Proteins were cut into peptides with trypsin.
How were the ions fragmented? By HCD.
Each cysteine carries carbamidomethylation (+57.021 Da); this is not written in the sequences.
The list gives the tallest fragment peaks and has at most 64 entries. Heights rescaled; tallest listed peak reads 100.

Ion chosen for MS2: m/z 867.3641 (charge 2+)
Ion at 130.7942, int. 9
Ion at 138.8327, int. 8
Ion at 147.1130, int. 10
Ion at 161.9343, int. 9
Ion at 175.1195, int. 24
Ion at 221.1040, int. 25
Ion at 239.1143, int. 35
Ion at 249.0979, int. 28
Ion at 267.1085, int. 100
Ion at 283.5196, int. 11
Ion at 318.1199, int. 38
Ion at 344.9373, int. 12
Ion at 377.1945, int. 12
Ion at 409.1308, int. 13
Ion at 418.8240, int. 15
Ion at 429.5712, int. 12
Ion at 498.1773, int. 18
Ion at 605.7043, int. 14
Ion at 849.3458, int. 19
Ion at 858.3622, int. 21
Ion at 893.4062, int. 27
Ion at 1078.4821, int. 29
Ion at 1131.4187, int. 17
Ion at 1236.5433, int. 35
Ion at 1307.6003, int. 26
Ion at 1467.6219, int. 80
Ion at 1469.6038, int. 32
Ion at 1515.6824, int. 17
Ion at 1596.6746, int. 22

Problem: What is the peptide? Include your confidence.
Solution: HECAGTGQGACEVMAR - 0.99

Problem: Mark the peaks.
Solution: {"y1 +R": 175.1195, "y3 +MA": 377.1945, "y8": 893.4062, "y10 +GQ": 1078.4821, "y12 +GT": 1236.5433, "y13 +A": 1307.6003, "y14 +C": 1467.6219, "y15 +E": 1596.6746, "b2 +HE": 267.1085, "b4 +CA": 498.1773, "b2-H2O": 249.0979, "b3-H2O": 409.1308, "a2": 239.1143, "parent-H2O^2": 858.3622}

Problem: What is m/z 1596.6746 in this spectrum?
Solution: Ion: y15. m/z: 1596.6746. Corresponds to the last 15 residues (ECAGTGQGACEVMAR), charge 1+.

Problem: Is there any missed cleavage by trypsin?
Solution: None.

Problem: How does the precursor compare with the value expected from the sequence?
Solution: Error in ppm: +3.3 (calculated m/z 867.3613).